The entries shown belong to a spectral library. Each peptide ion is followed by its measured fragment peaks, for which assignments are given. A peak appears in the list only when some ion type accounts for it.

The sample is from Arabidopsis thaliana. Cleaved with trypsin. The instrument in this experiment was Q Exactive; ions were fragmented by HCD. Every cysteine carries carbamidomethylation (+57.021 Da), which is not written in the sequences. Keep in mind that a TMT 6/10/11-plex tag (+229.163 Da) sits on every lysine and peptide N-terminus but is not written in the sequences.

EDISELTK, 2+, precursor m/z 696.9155
230.174 / 999 intact tag | 331.222 / 76 a1 | 359.218 / 119 b1 | 376.282 / 343 y1 | 474.248 / 417 b2 | 477.329 / 133 y2 | 587.332 / 47 b3 | 590.420 / 104 y3 | 674.368 / 134 b4 | 687.904 / 47 p-H2O++ |
719.465 / 56 y4 | 775.419 / 64 a5 | 803.413 / 235 b5 | 806.493 / 129 y5 | 916.494 / 108 b6 | 919.578 / 149 y6 | 1017.547 / 79 b7 | 1034.594 / 108 y7
Chance of being right: 99%

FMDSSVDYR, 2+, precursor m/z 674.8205
112.087 / 61 imm R-NH3 | 136.075 / 196 imm Y | 158.092 / 96 y1-NH3 | 175.118 / 293 y1 | 230.169 / 999 intact tag | 321.154 / 76 y2-NH3 | 338.181 / 818 y2 | 377.234 / 81 b1 | 623.302 / 157 b3 | 710.334 / 45 b4 |
726.340 / 94 y6 | 1011.462 / 226 b7
Chance of being right: 99%

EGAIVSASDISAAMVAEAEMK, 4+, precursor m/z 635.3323
159.076 / 151 internal SA | 173.092 / 103 internal AE-CO | 201.086 / 120 internal AE | 201.122 / 91 internal IS | 230.112 / 161 internal SAA | 230.169 / 439 intact tag | 376.274 / 749 y1 | 487.271 / 446 b3 | 507.314 / 429 y2 | 572.358 / 127 a4 |
600.355 / 999 b4 | 699.422 / 435 b5 | 707.395 / 189 y4 | 768.444 / 196 b6-H2O | 786.456 / 122 b6 | 836.430 / 152 y5 | 907.469 / 227 y6 | 1059.542 / 278 b9
Chance of being right: 99%

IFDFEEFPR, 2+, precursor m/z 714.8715
112.087 / 67 imm R-NH3 | 120.080 / 574 imm F | 158.092 / 58 y1-NH3 | 175.118 / 308 y1 | 230.169 / 999 intact tag | 255.143 / 332 y2-NH3 | 263.101 / 40 internal FD | 272.169 / 201 y2 | 277.116 / 63 internal FE | 315.256 / 216 a1 |
343.252 / 277 b1 | 402.211 / 95 y3-NH3 | 406.161 / 56 internal FEE | 419.237 / 206 y3 | 490.317 / 85 b2 | 548.280 / 144 y4 | 605.348 / 397 b3 | 752.416 / 170 b4 | 824.389 / 413 y6 | 853.460 / 46 a5 |
881.460 / 279 b5 | 939.433 / 88 y7 | 982.495 / 93 a6 | 1010.505 / 281 b6 | 1086.491 / 154 y8 | 1157.551 / 80 b7 | 1158.573 / 65 b7 13C | 1254.594 / 77 b8
Chance of being right: 99%

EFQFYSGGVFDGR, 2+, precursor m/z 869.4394
112.089 / 60 imm R-NH3 | 120.083 / 276 imm F | 136.078 / 257 imm Y | 158.095 / 128 y1-NH3 | 175.122 / 445 y1 | 202.086 / 43 internal SGG | 215.118 / 54 y2-NH3 | 230.174 / 797 intact tag | 232.144 / 999 y2 | 331.222 / 186 a1 |
359.219 / 297 b1 | 506.288 / 152 b2 | 606.359 / 121 a3 | 634.350 / 257 b3 | 753.434 / 58 a4 | 781.415 / 189 b4 | 794.399 / 88 y8 | 860.931 / 50 p-NH3++ | 861.426 / 73 p-NH3++ 13C | 944.484 / 77 b5 |
957.466 / 109 y9 | 1104.534 / 86 y10 | 1145.580 / 105 b8 | 1379.681 / 81 y12 | 1380.671 / 97 y12 13C
Chance of being right: 99%

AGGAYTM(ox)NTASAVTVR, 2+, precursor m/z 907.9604
175.118 / 181 y1 | 230.170 / 138 intact tag | 273.212 / 76 a1 | 301.207 / 88 b1 | 415.249 / 43 b3 | 458.290 / 69 a4 | 486.286 / 92 b4 | 524.757 / 44 y10-NH3++ | 621.352 / 104 a5 | 649.350 / 109 b5 |
703.412 / 61 y7 | 750.388 / 79 b6 | 875.964 / 999 p-CH4SO++ | 1102.589 / 61 y11-CH4SO | 1265.653 / 48 y12-CH4SO | 1450.736 / 90 y15-CH4SO
Chance of being right: 99%